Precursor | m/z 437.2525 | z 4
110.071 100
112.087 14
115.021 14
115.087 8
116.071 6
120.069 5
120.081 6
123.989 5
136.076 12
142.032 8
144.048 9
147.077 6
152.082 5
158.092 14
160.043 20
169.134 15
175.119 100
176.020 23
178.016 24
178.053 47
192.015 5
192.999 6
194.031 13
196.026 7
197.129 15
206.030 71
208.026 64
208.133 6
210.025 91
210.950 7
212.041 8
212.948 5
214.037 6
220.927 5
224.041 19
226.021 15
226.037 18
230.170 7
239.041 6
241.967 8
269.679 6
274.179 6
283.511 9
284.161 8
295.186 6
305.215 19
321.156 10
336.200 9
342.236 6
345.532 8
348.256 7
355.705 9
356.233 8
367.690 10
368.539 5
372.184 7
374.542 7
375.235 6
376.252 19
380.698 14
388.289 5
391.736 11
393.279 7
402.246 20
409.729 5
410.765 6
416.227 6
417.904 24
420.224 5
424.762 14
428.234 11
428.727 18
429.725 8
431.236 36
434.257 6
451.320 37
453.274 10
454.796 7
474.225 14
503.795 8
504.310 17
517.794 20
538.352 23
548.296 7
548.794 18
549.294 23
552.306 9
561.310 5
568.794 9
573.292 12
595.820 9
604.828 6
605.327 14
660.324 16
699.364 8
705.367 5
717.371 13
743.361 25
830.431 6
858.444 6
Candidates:
1. [+304.2071]-RHIHGESSSK[+304.2071]: 95%
Calculated mass: 1744.9830 Da | Explained intensity: 20% | Backbone bonds with an ion: 7 of 9 | Protein: Regulating synaptic membrane exocytosis protein 1 (Rims1, Q99NE5) | Taxon: Mus musculus
What each peak is: y1 = 451.320, y2 = 538.352, y2++ = 269.679, b3++ = 356.233, b4++ = 424.762, b4+++ = 283.511, b5++ = 453.274, b6++ = 517.794, b6+++ = 345.532, b7++ = 561.310, b7+++ = 374.542, b8++ = 604.828, b7-H2O++ = 552.306, b8-H2O++ = 595.820, immonium H = 110.071, immonium R-NH3 = 112.087, cleaved tag = 305.215

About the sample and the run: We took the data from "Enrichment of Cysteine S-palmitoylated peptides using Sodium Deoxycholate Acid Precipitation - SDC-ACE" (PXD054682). Species in the dataset: Acyrthosiphon pisum and Mus musculus. Sample conditions: material: tissue membrane protein fraction (pooled TMT mix of six tissues); tmt channels: kidney, heart, brain, liver, brown adipose tissue, white adipose tissue (2 replicates each), tissue mixture; extract: SDC-ACE enriched de-palmitoylated peptides; method: TMTpro labelling, high pH RP fractionation, Orbitrap Exploris 480, HCD; fraction: high pH fraction 04. Peptides were generated by digestion with trypsin. Fragmentation technique: HCD.